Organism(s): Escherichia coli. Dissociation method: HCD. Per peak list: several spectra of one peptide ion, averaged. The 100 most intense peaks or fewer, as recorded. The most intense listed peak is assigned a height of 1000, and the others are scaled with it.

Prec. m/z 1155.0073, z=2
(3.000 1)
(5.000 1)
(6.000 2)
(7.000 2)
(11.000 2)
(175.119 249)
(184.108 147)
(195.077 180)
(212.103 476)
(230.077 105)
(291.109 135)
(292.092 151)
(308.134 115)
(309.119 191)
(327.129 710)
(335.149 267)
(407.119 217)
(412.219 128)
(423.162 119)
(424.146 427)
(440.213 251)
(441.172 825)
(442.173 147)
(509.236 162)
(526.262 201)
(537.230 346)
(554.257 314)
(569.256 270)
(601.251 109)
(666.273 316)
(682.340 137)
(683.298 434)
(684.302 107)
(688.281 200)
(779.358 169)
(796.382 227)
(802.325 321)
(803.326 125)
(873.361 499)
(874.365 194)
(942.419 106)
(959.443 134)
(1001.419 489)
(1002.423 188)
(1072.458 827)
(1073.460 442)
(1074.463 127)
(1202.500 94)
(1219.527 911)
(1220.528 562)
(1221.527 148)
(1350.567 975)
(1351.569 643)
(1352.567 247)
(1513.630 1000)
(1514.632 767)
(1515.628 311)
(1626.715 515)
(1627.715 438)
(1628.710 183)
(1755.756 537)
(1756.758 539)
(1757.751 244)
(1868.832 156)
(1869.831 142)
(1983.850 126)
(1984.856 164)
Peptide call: NPNDIELYMFAQANSEHC(+57.02)R 0.99
Molecular formula: C97H145N29O33S2; Cleavages seen: 16 of 18; Source protein: Phosphoribosylformylglycinamidine synthase (purL, P15254); Protein positions: 200-218
Matched peaks: y1 175.119; y2 335.149; y4 601.251; y5 688.281; y6 802.325; y7 873.361; y8 1001.419; y9 1072.458; y10 1219.527; y11 1350.567; y12 1513.630; y13 1626.715; y14 1755.756; y15 1868.832; y16 1983.850; b2 212.103; b4 441.172; b5 554.257; b6 683.298; b7 796.382; b8 959.443; y10-NH3 1202.500; b2-NH3 195.077; b3-H2O 308.134; b3-NH3 309.119; b4-H2O 423.162; b4-NH3 424.146; b5-NH3 537.230; b6-NH3 666.273; b7-NH3 779.358; b8-NH3 942.419; a2 184.108; a5 526.262; int. ND 230.077; int. PND 327.129; int. PNDI 440.213; int. YMF 442.173; int. PNDIE 569.256; int. PNDIEL 682.340; b6 13C 684.302; y6 13C 803.326; y7 13C 874.365; y8 13C 1002.423; y9 13C 1073.460; y9 13C2 1074.463; y10 13C 1220.528; y10 13C2 1221.527; y11 13C 1351.569; y11 13C2 1352.567; y12 13C 1514.632; y12 13C2 1515.628; y13 13C 1627.715; y13 13C2 1628.710; y14 13C 1756.758; y14 13C2 1757.751; y15 13C 1869.831; y16 13C 1984.856